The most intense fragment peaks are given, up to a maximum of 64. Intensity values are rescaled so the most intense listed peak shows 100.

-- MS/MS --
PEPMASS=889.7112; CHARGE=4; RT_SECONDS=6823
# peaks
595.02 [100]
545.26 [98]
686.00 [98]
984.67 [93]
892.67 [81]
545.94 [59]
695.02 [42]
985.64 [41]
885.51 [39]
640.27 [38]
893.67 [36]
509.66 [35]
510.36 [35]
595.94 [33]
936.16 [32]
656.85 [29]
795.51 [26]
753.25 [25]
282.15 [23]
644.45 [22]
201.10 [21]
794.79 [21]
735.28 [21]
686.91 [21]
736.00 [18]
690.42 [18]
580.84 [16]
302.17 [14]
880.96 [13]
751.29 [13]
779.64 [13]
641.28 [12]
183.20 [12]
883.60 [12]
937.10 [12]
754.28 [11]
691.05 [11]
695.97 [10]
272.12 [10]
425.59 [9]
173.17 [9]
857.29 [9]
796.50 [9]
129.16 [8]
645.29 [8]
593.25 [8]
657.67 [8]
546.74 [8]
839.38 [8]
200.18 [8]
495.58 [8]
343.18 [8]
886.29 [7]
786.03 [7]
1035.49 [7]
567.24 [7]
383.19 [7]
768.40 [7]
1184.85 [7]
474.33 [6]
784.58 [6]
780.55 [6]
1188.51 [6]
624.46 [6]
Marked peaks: 200.18 [b4^2]; 272.12 [y2]; 425.59 [b7^2]; 474.33 [b8^2]; 509.66 [b9^2]; 545.26 [b10^2]; 593.25 [b5]; 595.02 [b11^2]; 624.46 [y18^3]; 640.27 [y6]; 641.28 [y6 13C]; 644.45 [b12^2]; 656.85 [y19^3]; 690.42 [y20^3]; 695.02 [b13^2]; 735.28 [b6-H2O]; 753.25 [b6]; 754.28 [b6 13C]; 768.40 [y7]; 779.64 [y15^2]; 794.79 [b15^2]; 839.38 [y8]; 883.60 [y17-H2O^2]; 885.51 [prec-H2O^4]; 892.67 [y17^2]; 936.16 [y18^2]; 984.67 [y19^2]; 1035.49 [y20^2]; 1184.85 [y23^2]; 1188.51 [b11]
Best match: VDALH(cam)C(cam)PPAAVVTVTPSPEGVFSSLQAKPSPSPR (prob. 0.25); alternatively (cam)-VDALHC(cam)PPAAVVTVTPSPEGVFSSLQAKPSPSPR (prob. 0.25); alternatively VD(cam)ALHC(cam)PPAAVVTVTPSPEGVFSSLQAKPSPSPR (prob. 0.15)
The peaks do not settle the modification site.

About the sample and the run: Digestion was done with trypsin. Fragmentation: HCD. Low-resolution MS/MS; allow 0.5 m/z on fragment masses.